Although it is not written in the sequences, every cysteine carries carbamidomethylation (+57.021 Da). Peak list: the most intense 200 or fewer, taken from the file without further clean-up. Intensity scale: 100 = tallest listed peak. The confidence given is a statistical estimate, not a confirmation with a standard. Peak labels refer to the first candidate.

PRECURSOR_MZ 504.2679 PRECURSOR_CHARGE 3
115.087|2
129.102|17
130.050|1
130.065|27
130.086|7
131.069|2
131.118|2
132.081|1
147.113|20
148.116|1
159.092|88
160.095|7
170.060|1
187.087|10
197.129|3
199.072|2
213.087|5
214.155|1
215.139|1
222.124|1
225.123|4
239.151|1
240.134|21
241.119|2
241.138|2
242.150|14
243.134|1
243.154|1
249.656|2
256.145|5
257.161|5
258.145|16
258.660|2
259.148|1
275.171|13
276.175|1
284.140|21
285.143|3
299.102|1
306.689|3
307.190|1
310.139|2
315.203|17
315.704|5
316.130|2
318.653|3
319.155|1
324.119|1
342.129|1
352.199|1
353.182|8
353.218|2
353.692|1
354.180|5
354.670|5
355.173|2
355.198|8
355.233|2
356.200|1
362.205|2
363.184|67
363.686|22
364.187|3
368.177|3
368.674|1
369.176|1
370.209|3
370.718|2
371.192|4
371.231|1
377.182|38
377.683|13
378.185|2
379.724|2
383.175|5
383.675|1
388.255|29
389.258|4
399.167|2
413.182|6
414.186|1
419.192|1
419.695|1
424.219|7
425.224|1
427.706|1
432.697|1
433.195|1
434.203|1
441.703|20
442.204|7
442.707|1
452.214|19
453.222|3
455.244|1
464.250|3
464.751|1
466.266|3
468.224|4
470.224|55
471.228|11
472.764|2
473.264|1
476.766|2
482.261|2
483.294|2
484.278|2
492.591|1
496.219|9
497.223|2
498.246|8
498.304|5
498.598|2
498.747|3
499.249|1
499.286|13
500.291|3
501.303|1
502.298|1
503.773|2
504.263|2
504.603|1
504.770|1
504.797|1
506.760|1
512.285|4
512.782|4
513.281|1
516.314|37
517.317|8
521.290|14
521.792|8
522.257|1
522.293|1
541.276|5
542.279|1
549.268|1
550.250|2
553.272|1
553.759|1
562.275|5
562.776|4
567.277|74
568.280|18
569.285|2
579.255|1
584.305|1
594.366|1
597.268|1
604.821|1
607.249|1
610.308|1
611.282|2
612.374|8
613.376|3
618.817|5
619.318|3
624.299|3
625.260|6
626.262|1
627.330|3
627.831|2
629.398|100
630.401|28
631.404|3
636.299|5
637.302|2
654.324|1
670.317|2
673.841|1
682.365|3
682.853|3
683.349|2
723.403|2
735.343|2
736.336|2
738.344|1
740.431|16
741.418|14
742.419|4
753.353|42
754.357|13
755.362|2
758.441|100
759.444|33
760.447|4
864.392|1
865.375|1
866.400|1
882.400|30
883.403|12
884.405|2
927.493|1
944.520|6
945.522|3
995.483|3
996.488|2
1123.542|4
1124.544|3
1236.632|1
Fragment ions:
129.102	y1-H2O
130.086	y1-NH3
147.113	y1
148.116	y1 M+1
159.092	imm. W
160.095	imm. W M+1
213.087	internal PD
214.155	internal LQ-CO
215.139	internal EL-CO
225.123	internal EL-H2O
240.134	b2-H2O
241.119	b2-NH3
241.138	b2-H2O M+1
242.150	internal LQ
243.134	internal EL
243.154	internal LQ M+1
257.161	y2-H2O
258.145	b2
258.660	y4^2
259.148	b2 M+1
275.171	y2
276.175	y2 M+1
284.140	b5^2
306.689	y5-NH3^2
307.190	y5-NH3^2 M+1
310.139	internal PDP
315.203	y5^2
315.704	y5^2 M+1
316.130	internal WE
324.119	internal EPD-H2O
342.129	internal EPD
353.182	internal ELQ-H2O
355.198	b3
355.233	internal LQL
356.200	b3 M+1
368.177	b6-H2O^2
370.209	internal QLQ
370.718	y6-H2O^2
371.192	internal ELQ
371.231	y3-NH3
377.182	b6^2
377.683	b6^2 M+1
378.185	b6^2 M+2
379.724	y6^2
388.255	y3
389.258	y3 M+1
399.167	internal DPW
413.182	internal PWE
414.186	internal PWE M+1
432.697	b7-H2O^2
433.195	b7-H2O^2 M+1
441.703	b7^2
442.204	b7^2 M+1
442.707	b7^2 M+2
452.214	b4-H2O
453.222	b4-H2O M+1
464.250	y7-NH3^2
464.751	y7-NH3^2 M+1
470.224	b4
471.228	b4 M+1
472.764	y7^2
473.264	y7^2 M+1
483.294	internal LQLQ
484.278	internal ELQL
496.219	internal PDPW
497.223	internal PDPW M+1
498.246	b8^2
498.304	y4-H2O
498.598	precursor-NH3^3
498.747	b8^2 M+1
499.249	b8^2 M+2
499.286	y4-NH3
500.291	y4-NH3 M+1
512.285	y8-H2O^2
512.782	y8-NH3^2
513.281	y8-NH3^2 M+1
516.314	y4
517.317	y4 M+1
521.290	y8^2
521.792	y8^2 M+1
522.293	y8^2 M+2
549.268	b5-H2O
550.250	b5-NH3
553.272	b9-H2O^2
553.759	b9-NH3^2
562.275	b9^2
562.776	b9^2 M+1
567.277	b5
568.280	b5 M+1
569.285	b5 M+2
610.308	b10-NH3^2
612.374	y5-NH3
613.376	y5-NH3 M+1
618.817	b10^2
619.318	b10^2 M+1
625.260	internal PDPWE
626.262	internal PDPWE M+1
627.330	y10^2
627.831	y10^2 M+1
629.398	y5
630.401	y5 M+1
631.404	y5 M+2
654.324	internal PWELQ
673.841	b11-H2O^2
682.853	b11^2
683.349	b11^2 M+1
735.343	b6-H2O
736.336	b6-NH3
738.344	internal PDPWEL
740.431	y6-H2O
741.418	y6-NH3
742.419	y6-NH3 M+1
753.353	b6
754.357	b6 M+1
755.362	b6 M+2
758.441	y6
759.444	y6 M+1
760.447	y6 M+2
864.392	b7-H2O
865.375	b7-NH3
882.400	b7
883.403	b7 M+1
884.405	b7 M+2
927.493	y7-NH3
944.520	y7
945.522	y7 M+1
995.483	b8
996.488	b8 M+1
1123.542	b9
1124.544	b9 M+1
1236.632	b10
Proposed peptide: KEPDPWELQLQK
Certainty: 99%
Lower-ranked matches: -
PTMs: none
Elemental formula: C69H107N17O21
Calculated mass: 1509.7827 Da
Explained intensity: 83%
Residues the ladder does not order: K1-E2

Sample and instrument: The sample: run type: standard. The data were collected using HCD fragmentation. Origin: chemical peptide synthesis.